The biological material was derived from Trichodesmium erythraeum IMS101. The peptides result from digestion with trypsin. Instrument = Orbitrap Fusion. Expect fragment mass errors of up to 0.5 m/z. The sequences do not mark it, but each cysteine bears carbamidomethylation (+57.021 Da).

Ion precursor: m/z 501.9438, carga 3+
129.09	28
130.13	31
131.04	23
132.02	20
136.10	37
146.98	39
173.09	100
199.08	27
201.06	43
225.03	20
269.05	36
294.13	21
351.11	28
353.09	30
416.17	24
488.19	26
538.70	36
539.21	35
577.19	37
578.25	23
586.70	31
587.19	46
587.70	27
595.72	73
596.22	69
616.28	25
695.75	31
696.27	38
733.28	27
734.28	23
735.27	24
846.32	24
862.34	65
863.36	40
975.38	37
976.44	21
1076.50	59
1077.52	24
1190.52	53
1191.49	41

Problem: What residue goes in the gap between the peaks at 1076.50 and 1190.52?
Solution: That is a gap of 114.02, so it matches asparagine (N) (residue mass 114.04).

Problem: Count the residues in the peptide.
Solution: Number of residues: 13.

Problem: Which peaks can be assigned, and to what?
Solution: 146.98 y1, 294.13 y2, 351.11 y3, 577.19 y5, 733.28 y6, 862.34 y7, 975.38 y8, 488.19 y8^2, 1076.50 y9, 538.70 y9^2, 1190.52 y10, 595.72 y10^2, 696.27 y12^2, 201.06 b2, 129.09 y1-H2O, 173.09 a2, 863.36 y7 isotope, 976.44 y8 isotope, 1077.52 y9 isotope, 1191.49 y10 isotope

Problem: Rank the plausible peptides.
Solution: LSINTIERPEGFK
How sure: 99%
Other contenders: none close

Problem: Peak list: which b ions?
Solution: b2.

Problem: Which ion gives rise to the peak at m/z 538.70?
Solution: Peak at m/z 538.70, assigned y9^2: the last 9 residues (TIERPEGFK), charge 2+.

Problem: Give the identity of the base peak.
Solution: The peak at m/z 173.09 is a2: the first 2 residues (LS), charge 1+, minus CO.